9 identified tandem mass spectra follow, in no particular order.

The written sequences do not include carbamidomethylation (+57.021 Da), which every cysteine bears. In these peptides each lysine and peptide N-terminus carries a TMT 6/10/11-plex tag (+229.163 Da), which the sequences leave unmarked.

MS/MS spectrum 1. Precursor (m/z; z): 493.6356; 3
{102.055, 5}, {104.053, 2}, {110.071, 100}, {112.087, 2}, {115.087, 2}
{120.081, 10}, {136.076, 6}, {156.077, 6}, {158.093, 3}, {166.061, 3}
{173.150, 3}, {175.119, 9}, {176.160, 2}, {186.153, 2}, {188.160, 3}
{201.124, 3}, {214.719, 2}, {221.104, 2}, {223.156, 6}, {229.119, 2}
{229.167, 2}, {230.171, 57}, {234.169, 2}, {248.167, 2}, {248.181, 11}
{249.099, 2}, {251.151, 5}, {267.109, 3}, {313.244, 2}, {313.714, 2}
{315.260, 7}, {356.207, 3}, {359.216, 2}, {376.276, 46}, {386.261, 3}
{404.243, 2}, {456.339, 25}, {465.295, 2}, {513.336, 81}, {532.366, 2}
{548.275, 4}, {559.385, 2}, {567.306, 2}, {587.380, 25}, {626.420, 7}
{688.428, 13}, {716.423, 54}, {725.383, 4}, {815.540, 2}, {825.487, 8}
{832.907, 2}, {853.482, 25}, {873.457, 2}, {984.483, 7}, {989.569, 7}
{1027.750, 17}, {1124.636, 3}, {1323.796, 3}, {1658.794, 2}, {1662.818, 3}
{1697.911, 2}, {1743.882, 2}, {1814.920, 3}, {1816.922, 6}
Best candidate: ILMEHIHK
Probability: 0.99
Other contenders: none close
Species: Homo sapiens
Residues the ladder does not order: I1-L2
Annotated peaks: 102.06 = imm E, 104.05 = imm M, 110.07 = imm H, 223.16 = internal HI-CO, 230.17 = tag ion, 249.10 = internal EH-H2O, 251.15 = internal HI, 267.11 = internal EH, 313.71 = y3²⁺, 315.26 = a1, 376.28 = y1, 456.34 = b2, 513.34 = y2, 559.39 = a3, 587.38 = b3, 626.42 = y3, 688.43 = a4, 716.42 = b4, 825.49 = a5, 853.48 = b5

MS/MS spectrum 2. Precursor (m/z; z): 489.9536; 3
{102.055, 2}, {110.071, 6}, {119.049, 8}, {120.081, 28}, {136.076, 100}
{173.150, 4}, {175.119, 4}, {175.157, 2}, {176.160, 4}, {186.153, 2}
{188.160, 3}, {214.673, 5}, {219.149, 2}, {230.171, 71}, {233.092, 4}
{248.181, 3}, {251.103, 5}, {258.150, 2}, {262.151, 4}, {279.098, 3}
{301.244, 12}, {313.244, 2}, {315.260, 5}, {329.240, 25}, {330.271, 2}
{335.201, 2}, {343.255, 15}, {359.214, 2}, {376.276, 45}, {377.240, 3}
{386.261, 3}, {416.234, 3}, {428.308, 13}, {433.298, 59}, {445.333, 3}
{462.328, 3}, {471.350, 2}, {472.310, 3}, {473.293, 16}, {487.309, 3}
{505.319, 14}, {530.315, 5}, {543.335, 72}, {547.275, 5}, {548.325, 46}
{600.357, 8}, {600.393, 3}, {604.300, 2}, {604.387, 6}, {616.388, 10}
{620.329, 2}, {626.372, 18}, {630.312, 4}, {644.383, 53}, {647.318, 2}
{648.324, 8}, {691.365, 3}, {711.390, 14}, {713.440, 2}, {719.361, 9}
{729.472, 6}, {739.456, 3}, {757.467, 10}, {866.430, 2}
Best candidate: VVDTLYDGK
Probability: 0.99
Other contenders: none close
Species: Homo sapiens
Residues the ladder does not order: none
Annotated peaks: 136.08 = imm Y, 230.17 = tag ion, 251.10 = internal YD-CO, 279.10 = internal YD, 301.24 = a1, 329.24 = b1, 376.28 = y1, 428.31 = b2, 433.30 = y2, 530.32 = y3-H2O, 543.34 = b3, 548.33 = y3, 616.39 = a4, 626.37 = b4-H2O, 644.38 = b4, 711.39 = y4, 729.47 = a5, 739.46 = b5-H2O, 757.47 = b5

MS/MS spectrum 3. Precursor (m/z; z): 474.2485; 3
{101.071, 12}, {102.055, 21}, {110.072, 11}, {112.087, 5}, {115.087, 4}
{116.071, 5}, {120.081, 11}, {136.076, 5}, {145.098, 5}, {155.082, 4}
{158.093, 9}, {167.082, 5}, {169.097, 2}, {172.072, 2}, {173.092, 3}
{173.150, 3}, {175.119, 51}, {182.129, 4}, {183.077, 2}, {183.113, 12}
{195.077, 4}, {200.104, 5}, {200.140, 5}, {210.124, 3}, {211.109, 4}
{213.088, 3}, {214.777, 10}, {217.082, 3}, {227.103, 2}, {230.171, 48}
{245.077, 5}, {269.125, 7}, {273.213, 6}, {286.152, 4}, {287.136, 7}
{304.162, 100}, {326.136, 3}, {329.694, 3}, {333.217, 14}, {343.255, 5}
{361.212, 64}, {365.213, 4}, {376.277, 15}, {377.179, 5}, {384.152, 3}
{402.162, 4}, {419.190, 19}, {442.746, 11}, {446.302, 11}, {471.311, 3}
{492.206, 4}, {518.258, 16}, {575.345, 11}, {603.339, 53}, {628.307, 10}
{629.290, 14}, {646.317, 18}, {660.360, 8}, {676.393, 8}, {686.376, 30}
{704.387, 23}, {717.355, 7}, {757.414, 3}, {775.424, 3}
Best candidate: MIETAQVDER
Probability: 0.99
Other contenders: none close
Species: Homo sapiens
Residues the ladder does not order: I2-E3
Annotated peaks: 101.07 = imm Q, 102.06 = imm E, 112.09 = imm R-NH3, 145.10 = internal TA-CO, 155.08 = internal TA-H2O, 158.09 = y1-NH3, 173.09 = internal TA, 175.12 = y1, 200.10 = internal AQ, 217.08 = internal DE-CO, 230.17 = tag ion, 245.08 = internal DE, 286.15 = y2-H2O, 287.14 = y2-NH3, 304.16 = y2, 333.22 = a1, 361.21 = b1, 402.16 = y3-NH3, 419.19 = y3, 446.30 = a2, 518.26 = y4, 575.35 = a3, 603.34 = b3, 628.31 = y5-H2O, 629.29 = y5-NH3, 646.32 = y5, 676.39 = a4, 686.38 = b4-H2O, 704.39 = b4, 717.36 = y6, 757.41 = b5-H2O, 775.42 = b5

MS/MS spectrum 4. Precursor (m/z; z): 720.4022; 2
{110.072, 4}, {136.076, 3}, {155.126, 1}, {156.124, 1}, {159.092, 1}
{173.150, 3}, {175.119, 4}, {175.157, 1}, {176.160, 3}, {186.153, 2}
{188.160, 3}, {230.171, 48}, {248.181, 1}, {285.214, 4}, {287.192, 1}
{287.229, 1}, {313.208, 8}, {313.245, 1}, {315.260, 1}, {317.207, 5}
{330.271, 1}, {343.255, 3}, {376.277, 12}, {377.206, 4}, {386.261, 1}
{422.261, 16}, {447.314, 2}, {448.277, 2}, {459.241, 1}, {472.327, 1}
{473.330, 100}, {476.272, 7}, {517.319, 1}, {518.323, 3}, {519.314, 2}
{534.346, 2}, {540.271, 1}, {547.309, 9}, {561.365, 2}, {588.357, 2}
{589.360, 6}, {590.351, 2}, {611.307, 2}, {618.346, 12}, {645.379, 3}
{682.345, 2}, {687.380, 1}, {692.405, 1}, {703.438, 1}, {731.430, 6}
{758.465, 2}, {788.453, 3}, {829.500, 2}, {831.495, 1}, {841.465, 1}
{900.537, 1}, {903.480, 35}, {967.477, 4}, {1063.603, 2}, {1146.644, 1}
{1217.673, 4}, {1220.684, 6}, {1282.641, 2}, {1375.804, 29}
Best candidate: M[Oxidation]YAALGDPK
Probability: 0.99
Other contenders: none close
Species: Homo sapiens
Residues the ladder does not order: none
Annotated peaks: 136.08 = imm Y, 230.17 = tag ion, 376.28 = y1, 377.21 = b1, 473.33 = y2, 476.27 = b2-CH4SO, 540.27 = b2, 547.31 = b3-CH4SO, 588.36 = y3, 611.31 = b3, 618.35 = b4-CH4SO, 645.38 = y4, 682.35 = b4, 731.43 = b5-CH4SO, 758.47 = y5, 788.45 = b6-CH4SO, 829.50 = y6, 900.54 = y7, 903.48 = b7-CH4SO, 967.48 = b7, 1063.60 = y8

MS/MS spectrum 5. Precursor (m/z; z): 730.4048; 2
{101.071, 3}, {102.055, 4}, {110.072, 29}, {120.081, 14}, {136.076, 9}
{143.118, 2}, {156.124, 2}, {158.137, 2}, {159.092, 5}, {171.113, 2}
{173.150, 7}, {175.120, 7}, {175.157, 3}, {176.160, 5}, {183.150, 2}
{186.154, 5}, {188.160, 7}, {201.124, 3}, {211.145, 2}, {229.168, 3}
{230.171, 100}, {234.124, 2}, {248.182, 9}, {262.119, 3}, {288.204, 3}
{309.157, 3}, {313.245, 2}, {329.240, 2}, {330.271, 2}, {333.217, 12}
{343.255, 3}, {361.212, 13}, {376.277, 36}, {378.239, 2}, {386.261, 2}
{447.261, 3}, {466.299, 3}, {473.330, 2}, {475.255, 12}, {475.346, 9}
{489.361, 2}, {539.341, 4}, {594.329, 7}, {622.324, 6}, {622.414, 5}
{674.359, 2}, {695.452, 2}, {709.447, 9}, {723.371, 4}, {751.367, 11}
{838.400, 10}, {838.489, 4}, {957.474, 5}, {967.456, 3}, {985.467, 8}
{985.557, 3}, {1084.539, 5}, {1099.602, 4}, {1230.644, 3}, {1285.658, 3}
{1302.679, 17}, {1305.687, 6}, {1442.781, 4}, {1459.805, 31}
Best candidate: MNFESFVK
Probability: 0.99
Other contenders: none close
Species: Homo sapiens
Residues the ladder does not order: none
Annotated peaks: 102.06 = imm E, 120.08 = imm F, 230.17 = tag ion, 333.22 = a1, 361.21 = b1, 376.28 = y1, 447.26 = a2, 475.26 = b2, 475.35 = y2, 594.33 = a3, 622.32 = b3, 622.41 = y3, 709.45 = y4, 723.37 = a4, 751.37 = b4, 838.40 = b5, 838.49 = y5, 957.47 = a6, 967.46 = b6-H2O, 985.47 = b6, 985.56 = y6, 1084.54 = b7, 1099.60 = y7, 1459.81 = parent

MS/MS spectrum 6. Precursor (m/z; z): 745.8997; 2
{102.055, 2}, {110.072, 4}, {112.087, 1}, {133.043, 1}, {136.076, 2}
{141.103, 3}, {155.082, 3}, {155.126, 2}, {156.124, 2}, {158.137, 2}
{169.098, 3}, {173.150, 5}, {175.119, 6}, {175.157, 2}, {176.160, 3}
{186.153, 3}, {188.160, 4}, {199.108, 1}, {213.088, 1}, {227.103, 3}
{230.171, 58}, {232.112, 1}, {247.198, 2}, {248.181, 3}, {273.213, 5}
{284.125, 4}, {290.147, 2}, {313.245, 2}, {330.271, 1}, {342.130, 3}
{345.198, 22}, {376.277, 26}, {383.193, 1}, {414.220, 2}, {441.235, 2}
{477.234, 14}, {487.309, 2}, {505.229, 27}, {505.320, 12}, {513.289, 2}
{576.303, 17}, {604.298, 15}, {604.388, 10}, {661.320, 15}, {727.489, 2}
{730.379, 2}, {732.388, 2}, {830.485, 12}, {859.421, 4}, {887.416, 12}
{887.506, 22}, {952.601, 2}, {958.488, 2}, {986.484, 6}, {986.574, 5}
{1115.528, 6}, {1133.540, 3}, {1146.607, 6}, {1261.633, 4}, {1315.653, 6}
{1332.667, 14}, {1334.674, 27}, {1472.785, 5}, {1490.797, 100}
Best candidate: DCVGPEVEK
Probability: 0.99
Other contenders: none close
Species: Homo sapiens
Residues the ladder does not order: P5-E6
Annotated peaks: 102.06 = imm E, 133.04 = imm C(cam), 155.08 = internal GP, 199.11 = internal PE-CO, 227.10 = internal PE, 230.17 = tag ion, 284.13 = internal GPE, 345.20 = b1, 376.28 = y1, 383.19 = internal VGPE, 477.23 = a2, 487.31 = y2-H2O, 505.23 = b2, 505.32 = y2, 576.30 = a3, 604.30 = b3, 604.39 = y3, 661.32 = b4, 830.49 = y5, 859.42 = a6, 887.42 = b6, 887.51 = y6, 958.49 = a7, 986.48 = b7, 986.57 = y7, 1115.53 = b8, 1146.61 = y8, 1490.80 = parent

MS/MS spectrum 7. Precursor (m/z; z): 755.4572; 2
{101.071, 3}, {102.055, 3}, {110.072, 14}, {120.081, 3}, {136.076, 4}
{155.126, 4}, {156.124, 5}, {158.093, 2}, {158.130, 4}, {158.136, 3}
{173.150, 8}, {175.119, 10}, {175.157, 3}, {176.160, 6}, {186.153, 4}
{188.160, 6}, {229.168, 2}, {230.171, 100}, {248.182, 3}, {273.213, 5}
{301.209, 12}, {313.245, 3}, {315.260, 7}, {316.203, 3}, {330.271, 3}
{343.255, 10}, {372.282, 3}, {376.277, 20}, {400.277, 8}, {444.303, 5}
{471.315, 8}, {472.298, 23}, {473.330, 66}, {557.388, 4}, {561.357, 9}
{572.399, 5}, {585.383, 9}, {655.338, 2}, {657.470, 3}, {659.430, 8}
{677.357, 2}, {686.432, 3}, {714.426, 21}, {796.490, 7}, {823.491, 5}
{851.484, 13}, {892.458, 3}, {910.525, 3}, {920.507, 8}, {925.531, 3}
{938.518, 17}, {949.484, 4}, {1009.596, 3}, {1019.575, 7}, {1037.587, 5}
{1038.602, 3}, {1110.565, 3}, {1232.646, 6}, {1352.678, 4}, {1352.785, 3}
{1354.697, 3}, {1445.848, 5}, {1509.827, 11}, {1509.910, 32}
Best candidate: LEIEHSVPK
Probability: 0.99
Other contenders: none close
Species: Homo sapiens
Residues the ladder does not order: none
Annotated peaks: 102.06 = imm E, 110.07 = imm H, 230.17 = tag ion, 315.26 = a1, 343.26 = b1, 376.28 = y1, 444.30 = a2, 472.30 = b2, 473.33 = y2, 557.39 = a3, 572.40 = y3, 585.38 = b3, 659.43 = y4, 686.43 = a4, 714.43 = b4, 796.49 = y5, 823.49 = a5, 851.48 = b5, 910.53 = a6, 920.51 = b6-H2O, 925.53 = y6, 938.52 = b6, 1009.60 = a7, 1019.58 = b7-H2O, 1037.59 = b7, 1509.91 = parent

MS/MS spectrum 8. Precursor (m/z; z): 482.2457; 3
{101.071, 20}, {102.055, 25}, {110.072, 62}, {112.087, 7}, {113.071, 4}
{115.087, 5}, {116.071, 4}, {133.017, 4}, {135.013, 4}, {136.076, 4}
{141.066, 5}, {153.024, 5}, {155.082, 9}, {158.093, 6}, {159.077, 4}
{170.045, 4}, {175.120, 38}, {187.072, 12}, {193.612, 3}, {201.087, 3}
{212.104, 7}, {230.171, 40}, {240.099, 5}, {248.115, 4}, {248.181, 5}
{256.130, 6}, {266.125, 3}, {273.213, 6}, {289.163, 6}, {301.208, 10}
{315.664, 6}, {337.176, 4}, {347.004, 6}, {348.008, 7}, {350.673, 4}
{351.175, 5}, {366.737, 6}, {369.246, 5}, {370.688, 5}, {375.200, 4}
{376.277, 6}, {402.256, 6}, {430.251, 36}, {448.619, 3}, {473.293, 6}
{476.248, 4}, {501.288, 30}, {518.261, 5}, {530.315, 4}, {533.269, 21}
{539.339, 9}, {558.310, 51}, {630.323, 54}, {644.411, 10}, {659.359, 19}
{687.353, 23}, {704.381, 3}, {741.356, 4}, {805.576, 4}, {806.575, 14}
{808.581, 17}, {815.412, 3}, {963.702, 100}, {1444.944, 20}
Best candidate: AEAGEQPGTAER
Probability: 0.99
Other contenders: none close
Species: Homo sapiens
Residues the ladder does not order: A10-E11
Annotated peaks: 101.07 = imm Q, 102.06 = imm E, 112.09 = imm R-NH3, 158.09 = y1-NH3, 175.12 = y1, 230.17 = tag ion, 256.13 = internal PGT, 273.21 = a1, 301.21 = b1, 315.66 = y6²⁺, 370.69 = y7-H2O²⁺, 375.20 = y3, 402.26 = a2, 430.25 = b2, 473.29 = a3, 476.25 = y4, 501.29 = b3, 530.32 = a4, 533.27 = y5, 558.31 = b4, 630.32 = y6, 659.36 = a5, 687.35 = b5, 741.36 = y7-NH3, 815.41 = b6

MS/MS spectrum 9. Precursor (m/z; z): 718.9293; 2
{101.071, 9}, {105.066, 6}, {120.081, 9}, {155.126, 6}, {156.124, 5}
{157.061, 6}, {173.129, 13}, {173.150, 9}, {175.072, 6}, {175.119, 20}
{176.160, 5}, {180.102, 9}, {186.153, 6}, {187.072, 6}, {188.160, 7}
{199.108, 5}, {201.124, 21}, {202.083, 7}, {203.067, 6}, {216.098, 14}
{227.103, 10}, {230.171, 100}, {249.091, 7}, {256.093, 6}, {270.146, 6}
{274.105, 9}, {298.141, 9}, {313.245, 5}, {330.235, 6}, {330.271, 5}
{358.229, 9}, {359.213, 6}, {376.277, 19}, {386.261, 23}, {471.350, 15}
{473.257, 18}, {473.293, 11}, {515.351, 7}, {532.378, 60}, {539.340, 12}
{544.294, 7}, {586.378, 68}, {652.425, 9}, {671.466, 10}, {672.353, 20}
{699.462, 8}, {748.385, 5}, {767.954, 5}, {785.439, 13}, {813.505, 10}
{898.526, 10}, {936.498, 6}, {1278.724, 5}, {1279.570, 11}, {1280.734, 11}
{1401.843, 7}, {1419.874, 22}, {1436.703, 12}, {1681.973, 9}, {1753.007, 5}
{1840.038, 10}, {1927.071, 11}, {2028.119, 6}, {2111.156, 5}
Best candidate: QDAQILYK
Probability: 0.99
Other contenders: none close
Species: Homo sapiens
Residues the ladder does not order: none
Annotated peaks: 101.07 = imm Q, 230.17 = tag ion, 330.24 = a1, 358.23 = b1, 376.28 = y1, 473.26 = b2, 539.34 = y2, 544.29 = b3, 652.43 = y3, 672.35 = b4, 785.44 = b5, 898.53 = b6

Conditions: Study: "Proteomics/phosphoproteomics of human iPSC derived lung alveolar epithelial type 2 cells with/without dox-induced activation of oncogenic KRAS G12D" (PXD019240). Source organism: Homo sapiens. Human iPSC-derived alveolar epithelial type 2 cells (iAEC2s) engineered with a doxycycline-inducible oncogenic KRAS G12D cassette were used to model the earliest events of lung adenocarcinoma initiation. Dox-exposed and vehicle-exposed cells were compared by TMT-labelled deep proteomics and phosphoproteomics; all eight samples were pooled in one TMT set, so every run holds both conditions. The digest was prepared with trypsin. Tandem mass spectra were obtained on Q Exactive HF-X. Fragment peaks have been charge-reduced to 1+ wherever their charge could be determined.